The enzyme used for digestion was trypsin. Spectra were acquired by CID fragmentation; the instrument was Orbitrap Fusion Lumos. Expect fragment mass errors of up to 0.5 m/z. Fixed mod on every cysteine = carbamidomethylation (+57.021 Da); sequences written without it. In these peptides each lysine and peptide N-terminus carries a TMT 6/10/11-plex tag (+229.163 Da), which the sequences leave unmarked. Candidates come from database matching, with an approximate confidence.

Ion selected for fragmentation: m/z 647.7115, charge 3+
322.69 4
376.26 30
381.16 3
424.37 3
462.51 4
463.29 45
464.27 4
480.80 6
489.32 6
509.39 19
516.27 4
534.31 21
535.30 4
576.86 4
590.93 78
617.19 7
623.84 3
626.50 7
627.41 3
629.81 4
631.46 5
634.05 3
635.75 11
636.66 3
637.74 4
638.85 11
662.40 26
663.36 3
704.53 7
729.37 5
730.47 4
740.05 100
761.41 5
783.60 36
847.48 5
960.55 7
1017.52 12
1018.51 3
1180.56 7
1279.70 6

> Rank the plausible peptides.
IATFNALGYVQASK
Probability correct: 99%

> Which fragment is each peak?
{"y1": 376.26, "y2": 463.29, "y3": 534.31, "y5": 761.41, "y5^2": 381.16, "b6": 847.48, "b7": 960.55, "b7^2": 480.80, "b8": 1017.52, "b8^2": 509.39, "b9": 1180.56, "b9^2": 590.93, "b11^2": 704.53, "b12^2": 740.05, "b13^2": 783.60, "y3-H2O": 516.27, "y4 or b4": 662.40, "y2 M+1": 464.27, "y3 M+1": 535.30, "b8 M+1": 1018.51}

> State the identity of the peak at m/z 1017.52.
Ion b8 is the peak at m/z 1017.52: the first 8 residues (IATFNALG), charge 1+.